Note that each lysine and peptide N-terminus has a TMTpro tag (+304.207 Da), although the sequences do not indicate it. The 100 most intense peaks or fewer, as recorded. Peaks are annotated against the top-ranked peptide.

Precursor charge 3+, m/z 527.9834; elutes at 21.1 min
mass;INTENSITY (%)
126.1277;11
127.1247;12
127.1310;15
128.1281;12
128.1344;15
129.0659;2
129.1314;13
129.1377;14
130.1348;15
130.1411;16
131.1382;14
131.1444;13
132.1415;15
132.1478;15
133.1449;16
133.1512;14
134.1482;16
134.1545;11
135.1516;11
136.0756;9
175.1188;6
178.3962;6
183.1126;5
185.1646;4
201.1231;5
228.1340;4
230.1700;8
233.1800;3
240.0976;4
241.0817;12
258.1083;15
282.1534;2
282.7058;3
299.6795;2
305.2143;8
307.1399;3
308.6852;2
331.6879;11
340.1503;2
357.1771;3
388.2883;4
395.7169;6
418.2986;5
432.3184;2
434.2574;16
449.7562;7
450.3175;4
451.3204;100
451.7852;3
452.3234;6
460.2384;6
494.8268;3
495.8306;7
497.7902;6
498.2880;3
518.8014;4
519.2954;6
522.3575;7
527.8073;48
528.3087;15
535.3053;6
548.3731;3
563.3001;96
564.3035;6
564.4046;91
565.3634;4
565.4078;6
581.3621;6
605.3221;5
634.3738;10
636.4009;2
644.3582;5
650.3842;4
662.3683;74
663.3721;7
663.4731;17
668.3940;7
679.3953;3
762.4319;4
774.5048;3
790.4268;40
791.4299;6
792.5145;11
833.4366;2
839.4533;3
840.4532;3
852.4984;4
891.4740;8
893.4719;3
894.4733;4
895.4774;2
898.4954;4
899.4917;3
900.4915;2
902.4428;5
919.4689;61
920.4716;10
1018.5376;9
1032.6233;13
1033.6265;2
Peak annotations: 451.32: y(1) +K; 564.40: y(2) +I; 282.71: y(2)²⁺; 663.47: y(3) +V; 792.51: y(4) +E; 434.26: b(1) +E; 563.30: b(2) +E; 662.37: b(3) +V; 790.43: b(4) +Q; 919.47: b(5) +E; 1018.54: b(6) +V; 774.50: y(4)-H2O; 451.79: y(5)-H2O²⁺; 644.36: b(3)-H2O; 902.44: b(5)-NH3; 535.31: a(2); 634.37: a(3); 762.43: a(4); 891.47: a(5); 228.13: internal VQ; 240.10: internal QE-H2O; 258.11: internal QE; 357.18: internal EVQ; 305.21: cleaved tag; 126.13: reporter ion; 127.12: reporter ion; 127.13: reporter ion; 128.13: reporter ion; 128.13: reporter ion; 129.13: reporter ion; 129.14: reporter ion; 130.13: reporter ion; 130.14: reporter ion; 131.14: reporter ion; 131.14: reporter ion; 132.14: reporter ion; 132.15: reporter ion; 133.14: reporter ion; 133.15: reporter ion; 134.15: reporter ion; 134.15: reporter ion; 135.15: reporter ion; 452.32: y(1)+i; 564.30: b(2)+i; 565.41: y(2)+i; 663.37: b(3)+i; 791.43: b(4)+i; 920.47: b(5)+i
Candidate: EEVQEVIK, confident
PTMs: only the fixed ones | Calculated monoisotopic mass: 1580.9271 Da | Backbone bonds with an ion: 7 of 7 | Neutral mass: 1580.928 Da | Stretches of unproven order: none

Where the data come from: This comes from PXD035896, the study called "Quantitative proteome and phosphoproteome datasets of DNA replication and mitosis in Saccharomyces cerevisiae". The sample was prepared from Saccharomyces cerevisiae. Recorded for this sample: strain: W303; material: cells; genotype: wild type; medium: YEPD (yeast extract, peptone, glucose); method: TMT isobaric labelling. The proteins were cleaved with trypsin. Fragmented using HCD.